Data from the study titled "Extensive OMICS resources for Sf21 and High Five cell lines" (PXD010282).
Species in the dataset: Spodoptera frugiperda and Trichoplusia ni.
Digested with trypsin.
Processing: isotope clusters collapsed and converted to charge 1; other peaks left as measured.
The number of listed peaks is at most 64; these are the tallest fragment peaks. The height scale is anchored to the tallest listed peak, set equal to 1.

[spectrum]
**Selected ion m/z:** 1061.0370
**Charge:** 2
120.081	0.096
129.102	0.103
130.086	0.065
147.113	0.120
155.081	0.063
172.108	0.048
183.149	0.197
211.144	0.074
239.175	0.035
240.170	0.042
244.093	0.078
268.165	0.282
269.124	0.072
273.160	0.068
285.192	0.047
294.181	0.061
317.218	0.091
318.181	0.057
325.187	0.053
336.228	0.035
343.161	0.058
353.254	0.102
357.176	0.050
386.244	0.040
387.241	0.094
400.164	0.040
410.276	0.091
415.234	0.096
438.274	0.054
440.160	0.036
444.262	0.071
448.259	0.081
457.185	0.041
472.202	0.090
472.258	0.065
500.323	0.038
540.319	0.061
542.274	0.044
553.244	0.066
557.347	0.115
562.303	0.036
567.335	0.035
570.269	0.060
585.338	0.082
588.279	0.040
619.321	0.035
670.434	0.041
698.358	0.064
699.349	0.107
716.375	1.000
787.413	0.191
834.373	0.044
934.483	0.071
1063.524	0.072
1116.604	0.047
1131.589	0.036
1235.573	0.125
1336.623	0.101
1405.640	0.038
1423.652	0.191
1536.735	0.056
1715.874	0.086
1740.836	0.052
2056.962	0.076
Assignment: LGPLGFLSTGDEFAPGNMGLK
Reliability: 99%
Monoisotopic mass: 2120.0612 Da | Bonds covered: 16 of 20 | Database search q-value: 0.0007 | Species: Spodoptera frugiperda | Stretches of unproven order: L1-P3, G10-D11, G19-L20
Peak assignments: 147.113 = y1; 317.218 = y3; 448.259 = y4; 562.303 = y5; 619.321 = y6; 716.375 = y7; 787.413 = y8; 934.483 = y9; 1063.524 = y10; 1235.573 = y12; 1336.623 = y13; 1423.652 = y14; 1536.735 = y15; 1740.836 = y17; 268.165 = b3; 438.274 = b5; 585.338 = b6; 129.102 = y1-H2O; 130.086 = y1-NH3; 699.349 = y7-NH3; 1405.640 = y14-H2O; 240.170 = a3; 410.276 = a5; 557.347 = a6; 155.081 = internal GP; 183.149 = internal PL-CO; 211.144 = internal PL; 269.124 = internal PGN; 318.181 = internal LGF; 325.187 = internal GPLG; 400.164 = internal PGNM; 415.234 = internal PLGF; 457.185 = internal PGNMG; 570.269 = internal PGNMGL; 120.081 = imm(F)